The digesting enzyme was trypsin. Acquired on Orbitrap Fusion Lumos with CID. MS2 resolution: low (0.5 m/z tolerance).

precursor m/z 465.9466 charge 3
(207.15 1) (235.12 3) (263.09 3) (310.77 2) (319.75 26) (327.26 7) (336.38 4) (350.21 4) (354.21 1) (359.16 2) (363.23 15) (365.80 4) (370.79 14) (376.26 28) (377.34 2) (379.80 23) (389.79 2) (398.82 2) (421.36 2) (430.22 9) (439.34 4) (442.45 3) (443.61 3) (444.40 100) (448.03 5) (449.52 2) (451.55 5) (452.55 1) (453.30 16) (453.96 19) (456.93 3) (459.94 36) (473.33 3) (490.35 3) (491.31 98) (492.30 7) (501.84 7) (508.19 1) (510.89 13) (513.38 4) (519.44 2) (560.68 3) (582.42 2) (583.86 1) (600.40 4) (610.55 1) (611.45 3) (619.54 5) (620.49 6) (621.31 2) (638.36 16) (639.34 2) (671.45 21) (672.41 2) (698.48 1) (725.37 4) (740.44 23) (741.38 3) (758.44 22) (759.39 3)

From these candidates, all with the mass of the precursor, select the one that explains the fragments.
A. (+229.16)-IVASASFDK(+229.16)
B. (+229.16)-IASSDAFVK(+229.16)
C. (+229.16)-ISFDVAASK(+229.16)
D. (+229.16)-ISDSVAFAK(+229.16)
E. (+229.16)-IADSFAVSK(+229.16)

Choice A ((+229.16)-IVASASFDK(+229.16)).

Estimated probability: 0.99
Ions assigned: 319.75 (y(3)++); 363.23 (y(4)++); 370.79 (b(6)-H2O++); 376.26 (y(1)+); 377.34 (y(1)+ M+1); 379.80 (b(6)++); 444.40 (b(7)-H2O++); 453.30 (b(7)++); 459.94 (prec-H2O+++); 473.33 (y(2)-H2O+); 491.31 (y(2)+); 492.30 (y(2)+ M+1); 510.89 (b(8)++); 513.38 (b(3)+); 582.42 (b(4)-H2O+); 600.40 (b(4)+); 638.36 (y(3)+); 639.34 (y(3)+ M+1); 671.45 (b(5)+); 672.41 (b(5)+ M+1); 725.37 (y(4)+); 740.44 (b(6)-H2O+); 741.38 (b(6)-H2O+ M+1); 758.44 (b(6)+); 759.39 (b(6)+ M+1)